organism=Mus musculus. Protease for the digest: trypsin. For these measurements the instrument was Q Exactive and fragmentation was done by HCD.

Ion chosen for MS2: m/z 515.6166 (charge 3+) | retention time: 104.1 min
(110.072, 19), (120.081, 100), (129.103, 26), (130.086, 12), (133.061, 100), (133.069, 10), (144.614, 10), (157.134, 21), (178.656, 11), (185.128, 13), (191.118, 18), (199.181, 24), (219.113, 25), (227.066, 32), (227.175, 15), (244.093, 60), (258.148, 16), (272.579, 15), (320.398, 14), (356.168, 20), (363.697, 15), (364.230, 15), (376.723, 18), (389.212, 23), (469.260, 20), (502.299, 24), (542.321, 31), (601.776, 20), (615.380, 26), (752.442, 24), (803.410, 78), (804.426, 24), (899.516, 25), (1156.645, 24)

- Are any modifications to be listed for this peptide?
  None.

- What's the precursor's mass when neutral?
  Neutral mass = 3 × (m/z − 1.00728) = 1543.828 Da.

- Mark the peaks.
  110.07 -> imm(H), 120.08 -> imm(F), 129.10 -> y1-H2O, 130.09 -> y1-NH3, 157.13 -> int AL-CO, 185.13 -> int AL, 191.12 -> int FA-CO, 199.18 -> int LI-CO, 219.11 -> int FA, 227.07 -> b2-NH3, 227.18 -> int LI, 244.09 -> b2, 258.15 -> y2-NH3, 376.72 -> y6(2+), 389.21 -> y3, 502.30 -> y4, 542.32 -> y9(2+), 615.38 -> y5, 752.44 -> y6, 899.52 -> y7

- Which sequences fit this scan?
  DQFALAFHLINQK
Estimated confidence: almost certain, 99%